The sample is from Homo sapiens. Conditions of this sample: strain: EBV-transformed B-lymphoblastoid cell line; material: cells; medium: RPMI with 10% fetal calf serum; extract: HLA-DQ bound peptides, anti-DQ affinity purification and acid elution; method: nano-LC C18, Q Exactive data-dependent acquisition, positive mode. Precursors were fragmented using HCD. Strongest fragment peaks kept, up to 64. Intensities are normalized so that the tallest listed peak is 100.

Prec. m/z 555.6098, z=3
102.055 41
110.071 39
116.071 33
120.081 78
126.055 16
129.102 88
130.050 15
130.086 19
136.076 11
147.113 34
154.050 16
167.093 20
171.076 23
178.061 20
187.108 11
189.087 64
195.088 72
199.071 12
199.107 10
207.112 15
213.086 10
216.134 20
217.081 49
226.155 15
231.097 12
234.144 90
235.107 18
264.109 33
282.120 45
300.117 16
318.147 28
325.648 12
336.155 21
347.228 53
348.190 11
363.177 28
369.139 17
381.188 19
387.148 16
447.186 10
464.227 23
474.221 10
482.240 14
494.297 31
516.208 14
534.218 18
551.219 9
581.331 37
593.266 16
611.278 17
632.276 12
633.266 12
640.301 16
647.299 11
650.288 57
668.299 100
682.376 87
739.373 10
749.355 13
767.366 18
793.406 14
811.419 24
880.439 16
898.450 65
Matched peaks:
y1 +K 147.11
y2 +S 234.14
y3 +L 347.23
y4 +F 494.30
y5 +S 581.33
y6 +T 682.38
y7 +E 811.42
y8 +S 898.45
b2 +GH 195.09
b3 +S 282.12
b4 +V 381.19
b5 +T 482.24
b6 +E 611.28
b7 +G 668.30
b8 +V 767.37
y1-H2O 129.10
y1-NH3 130.09
y2-H2O 216.13
y7-H2O 793.41
y8-H2O 880.44
b3-H2O 264.11
b4-H2O 363.18
b5-H2O 464.23
b6-H2O 593.27
b7-H2O 650.29
b7-H2O++ 325.65
b8-H2O 749.36
a2 167.09
a7 640.30
a8 739.37
int. TS-H2O 171.08
int. SV 187.11
int. TS 189.09
int. SE-H2O 199.07
int. SF-CO 207.11
int. TE-H2O 213.09
int. SE 217.08
int. TE 231.10
int. SF 235.11
int. TSF-H2O 318.15
int. TSF 336.16
int. SFL 348.19
E immonium 102.06
H immonium 110.07
F immonium 120.08
Proposed sequence: GHSVTEGVSETSFLSK, 99%
Theoretical neutral mass: 1663.8053 Da | Mass error: +1.3 ppm | Stretches of unproven order: G1-H2